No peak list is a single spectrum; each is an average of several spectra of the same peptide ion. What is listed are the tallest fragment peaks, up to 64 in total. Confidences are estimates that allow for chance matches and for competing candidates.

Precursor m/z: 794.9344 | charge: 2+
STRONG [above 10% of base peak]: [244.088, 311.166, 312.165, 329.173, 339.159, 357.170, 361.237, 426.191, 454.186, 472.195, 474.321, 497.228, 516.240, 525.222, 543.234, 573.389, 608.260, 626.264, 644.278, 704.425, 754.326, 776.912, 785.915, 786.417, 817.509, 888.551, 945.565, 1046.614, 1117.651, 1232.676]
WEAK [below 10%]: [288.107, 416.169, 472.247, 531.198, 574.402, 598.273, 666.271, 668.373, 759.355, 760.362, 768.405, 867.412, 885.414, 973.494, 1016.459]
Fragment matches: 361.237 = y3, 474.321 = y4, 573.389 = y5, 704.425 = y6, 817.509 = y7, 888.551 = y8, 945.565 = y9, 1046.614 = y10, 1117.651 = y11, 1232.676 = y12, 244.088 = b3, 357.170 = b4, 472.195 = b5, 543.234 = b6, 644.278 = b7, 885.414 = b10, 1016.459 = b11, 339.159 = b4-H2O, 454.186 = b5-H2O, 525.222 = b6-H2O, 626.264 = b7-H2O, 754.326 = b9-H2O, 867.412 = b10-H2O, 329.173 = a4, 785.915 = p-H2O++, 786.417 = p-NH3++, 574.402 = y5 isotope
Proposed sequence: EGGIDATGALMVLTLK
P(correct): 99%
Modified residues: none; Elemental formula: C69H121N17O23S; Share of listed intensity explained: 79%; Order taken from the database: E1-G3, T14-K16

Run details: Derived from Zea mays. Fragmentation used: CID.